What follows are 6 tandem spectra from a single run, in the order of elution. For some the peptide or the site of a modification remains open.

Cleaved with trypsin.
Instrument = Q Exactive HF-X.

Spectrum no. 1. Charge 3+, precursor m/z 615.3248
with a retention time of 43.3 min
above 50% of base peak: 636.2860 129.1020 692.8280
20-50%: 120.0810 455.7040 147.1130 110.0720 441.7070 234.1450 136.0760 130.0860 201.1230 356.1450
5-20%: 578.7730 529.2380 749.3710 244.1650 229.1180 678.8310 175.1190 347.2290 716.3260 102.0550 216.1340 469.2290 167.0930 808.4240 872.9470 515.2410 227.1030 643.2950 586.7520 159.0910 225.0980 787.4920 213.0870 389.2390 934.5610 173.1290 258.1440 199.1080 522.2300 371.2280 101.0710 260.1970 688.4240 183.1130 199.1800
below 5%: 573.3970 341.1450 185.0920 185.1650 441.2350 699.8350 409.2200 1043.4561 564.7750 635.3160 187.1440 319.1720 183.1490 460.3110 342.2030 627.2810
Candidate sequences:
* VESDREH[Carbamidomethyl]FVDLLLSK | 70%
* other | 30%
Matched peaks:
y1 147.11
y2 234.15
y3 347.23
y4 460.31
y5 573.40
y6 688.42
y7 787.49
y8 934.56
y13^2+ 808.42
y14^2+ 872.95
b2 229.12
b6 716.33
b7^2+ 455.70
b8^2+ 529.24
b9^2+ 578.77
b10^2+ 636.29
b11^2+ 692.83
b12^2+ 749.37
y1-H2O 129.10
y1-NH3 130.09
y2-H2O 216.13
b10-H2O^2+ 627.28
a2 201.12
internal-DLL 342.20
imm E 102.06
imm H 110.07
imm F 120.08

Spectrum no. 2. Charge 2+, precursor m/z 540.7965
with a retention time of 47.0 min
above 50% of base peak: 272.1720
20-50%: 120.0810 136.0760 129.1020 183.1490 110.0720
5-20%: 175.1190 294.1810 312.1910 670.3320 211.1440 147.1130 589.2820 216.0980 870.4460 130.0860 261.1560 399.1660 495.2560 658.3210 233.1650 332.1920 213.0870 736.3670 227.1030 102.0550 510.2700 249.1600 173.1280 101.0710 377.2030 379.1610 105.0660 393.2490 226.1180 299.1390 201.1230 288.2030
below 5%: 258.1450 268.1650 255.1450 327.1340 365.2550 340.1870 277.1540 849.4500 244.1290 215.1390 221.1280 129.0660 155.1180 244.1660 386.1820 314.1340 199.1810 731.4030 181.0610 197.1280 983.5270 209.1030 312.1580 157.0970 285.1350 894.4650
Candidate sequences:
* PLTVPWDPR | 99%
Theoretical neutral mass: 1079.5764 Da
Error: +1.9 ppm
Matched intensity: 38%
Order taken from the database: P5-D7
Matched peaks:
y1 175.12
y2 272.17
y5 670.33
y7 870.45
y8 983.53
b2 211.14
b3 312.19
y2-NH3 255.15
b3-H2O 294.18
b4-H2O 393.25
a2 183.15
internal-PWD 399.17

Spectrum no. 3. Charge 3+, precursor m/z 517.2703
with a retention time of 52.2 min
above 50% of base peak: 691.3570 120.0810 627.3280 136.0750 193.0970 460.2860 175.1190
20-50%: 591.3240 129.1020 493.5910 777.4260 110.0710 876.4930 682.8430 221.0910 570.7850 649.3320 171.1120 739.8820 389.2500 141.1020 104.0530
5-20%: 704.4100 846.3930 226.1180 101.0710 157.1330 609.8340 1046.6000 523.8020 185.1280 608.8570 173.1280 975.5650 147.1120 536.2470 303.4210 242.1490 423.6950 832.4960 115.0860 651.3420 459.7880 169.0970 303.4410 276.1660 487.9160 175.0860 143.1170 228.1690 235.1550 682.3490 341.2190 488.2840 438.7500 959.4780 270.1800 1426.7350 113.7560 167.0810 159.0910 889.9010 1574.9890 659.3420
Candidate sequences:
* APQLTSPELMALTR and a sodium ion in place of a proton (+21.982 Da), position not fixed by the fragments | 90%
Matched peaks:
y1 175.12
y2 276.17
y3 389.25
y4 460.29
y5 591.32
y6 704.41
y10^2+ 570.79
y11^2+ 627.33
y12^2+ 691.36
y13^2+ 739.88
y13^3+ 493.59
b2 169.10
b8 846.39
b9 959.48
y12-H2O^2+ 682.35
y12-NH3^2+ 682.84
a2 141.10
imm Q 101.07
imm M 104.05

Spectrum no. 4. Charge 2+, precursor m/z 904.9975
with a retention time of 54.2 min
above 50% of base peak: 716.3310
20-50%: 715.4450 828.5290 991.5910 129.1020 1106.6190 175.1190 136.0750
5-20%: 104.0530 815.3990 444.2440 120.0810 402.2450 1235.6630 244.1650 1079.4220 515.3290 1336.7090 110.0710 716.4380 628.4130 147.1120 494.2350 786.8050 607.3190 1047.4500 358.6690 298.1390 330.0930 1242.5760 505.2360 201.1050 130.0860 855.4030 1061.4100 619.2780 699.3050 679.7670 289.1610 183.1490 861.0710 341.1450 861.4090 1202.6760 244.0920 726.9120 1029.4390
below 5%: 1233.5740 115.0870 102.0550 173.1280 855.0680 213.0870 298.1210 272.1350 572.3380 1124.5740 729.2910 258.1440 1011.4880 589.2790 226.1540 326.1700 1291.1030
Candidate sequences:
* N[Deamidated]GAIHIFQEIIKPAEK | 95%
Theoretical neutral mass: 1807.9832 Da
Error: -1.5 ppm
Matched intensity: 19%
Order taken from the database: N1-A3, F7-E9, P13-E15
Matched peaks:
y1 147.11
y4 444.24
y5 572.34
y10 1202.68
y12^2+ 726.91
b3 244.09
b5 494.24
b6 607.32
b9 1011.49
b10 1124.57
y1-H2O 129.10
y1-NH3 130.09
y2-H2O 258.14
imm E 102.06
imm H 110.07
imm F 120.08

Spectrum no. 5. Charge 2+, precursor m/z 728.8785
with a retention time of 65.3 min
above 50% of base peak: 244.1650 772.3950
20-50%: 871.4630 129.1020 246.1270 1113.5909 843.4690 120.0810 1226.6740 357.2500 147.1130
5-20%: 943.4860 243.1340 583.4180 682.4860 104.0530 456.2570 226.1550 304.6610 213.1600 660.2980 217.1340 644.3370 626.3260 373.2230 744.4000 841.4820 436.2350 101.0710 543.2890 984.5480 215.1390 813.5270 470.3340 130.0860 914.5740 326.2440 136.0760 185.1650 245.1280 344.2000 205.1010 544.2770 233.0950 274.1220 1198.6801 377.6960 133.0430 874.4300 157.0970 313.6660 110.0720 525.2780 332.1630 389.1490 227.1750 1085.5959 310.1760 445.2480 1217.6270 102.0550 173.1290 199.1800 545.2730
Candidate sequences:
* C[Carbamidomethyl]LDNILALSFYK | 80%
* other | 20%
Matched peaks:
y1 147.11
y2 310.18
y4 544.28
y7 841.48
b2 274.12
b3 389.15
y1-H2O 129.10
y1-NH3 130.09
a1 133.04
a2 246.13
imm F 120.08
imm Y 136.08

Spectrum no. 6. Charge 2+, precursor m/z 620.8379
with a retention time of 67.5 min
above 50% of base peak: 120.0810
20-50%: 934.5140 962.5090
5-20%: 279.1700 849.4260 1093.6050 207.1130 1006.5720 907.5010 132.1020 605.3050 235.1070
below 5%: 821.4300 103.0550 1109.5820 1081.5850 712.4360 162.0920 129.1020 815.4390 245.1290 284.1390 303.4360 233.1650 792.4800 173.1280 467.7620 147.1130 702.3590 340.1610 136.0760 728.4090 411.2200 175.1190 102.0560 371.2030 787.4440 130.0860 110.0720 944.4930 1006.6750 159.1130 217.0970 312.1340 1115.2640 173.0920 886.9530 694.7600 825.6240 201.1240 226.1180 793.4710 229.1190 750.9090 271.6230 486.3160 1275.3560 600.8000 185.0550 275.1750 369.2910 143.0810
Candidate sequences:
* FSVDRPFLFL | 99%
Theoretical neutral mass: 1239.6652 Da
Error: -3.2 ppm
Matched intensity: 76%
Order taken from the database: none
Matched peaks:
y1 132.10
y2 279.17
y6 792.48
y7 907.50
y8 1006.57
y9 1093.61
b2 235.11
b5 605.31
b6 702.36
b7 849.43
b8 962.51
b9 1109.58
b2-H2O 217.10
b8-H2O 944.49
a2 207.11
a7 821.43
a8 934.51
a9 1081.59
internal-PF 245.13
internal-VDR 371.20
imm F 120.08